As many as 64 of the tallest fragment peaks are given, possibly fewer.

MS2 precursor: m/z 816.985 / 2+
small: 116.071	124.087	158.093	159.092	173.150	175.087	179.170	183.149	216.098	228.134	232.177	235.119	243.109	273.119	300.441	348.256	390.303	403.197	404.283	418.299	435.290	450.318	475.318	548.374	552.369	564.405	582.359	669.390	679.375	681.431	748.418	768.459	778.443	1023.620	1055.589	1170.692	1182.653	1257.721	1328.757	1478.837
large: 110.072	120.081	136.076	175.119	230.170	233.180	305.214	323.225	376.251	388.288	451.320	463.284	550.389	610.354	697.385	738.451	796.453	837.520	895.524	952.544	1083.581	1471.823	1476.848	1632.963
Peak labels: 451.32 is y1 +K[TMTpro]; 550.39 is y2 +V; 681.43 is y3 +M; 738.45 is y4 +G; 837.52 is y5 +V; 1023.62 is y7 +SV; 1170.69 is y8 +F; 1257.72 is y9 +S; 376.25 is b1 +[TMTpro]-A; 463.28 is b2 +S; 610.35 is b3 +F; 697.39 is b4 +S; 796.45 is b5 +V; 895.52 is b6 +V; 952.54 is b7 +G; 1083.58 is b8 +M; 1182.65 is b9 +V; 679.38 is b4-H2O; 778.44 is b5-H2O; 348.26 is a1; 435.29 is a2; 582.36 is a3; 669.39 is a4; 768.46 is a5; 1055.59 is a8; 1632.96 is p; 120.08 is immonium F; 305.21 is whole tag
Potential peptides:
- [TMTpro]-ASFSVVGMVK[TMTpro] - 99%
Mods: a TMTpro tag on the N-terminus and a TMTpro tag on K10
Chemical formula: C62[13C]14H127N13[15N]4O19S
Calculated mass: 1631.9566 Da
Cleavages seen: 9 of 9
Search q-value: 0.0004
Protein: Wolframin (WFS1, O76024)
Taxon: Homo sapiens

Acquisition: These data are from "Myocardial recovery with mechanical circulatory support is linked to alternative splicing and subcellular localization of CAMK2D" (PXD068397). Organism of origin: Homo sapiens. Peptides were produced with trypsin as the protease. Instrument | Q Exactive HF-X. Note that fragments of known charge are reported as if singly charged.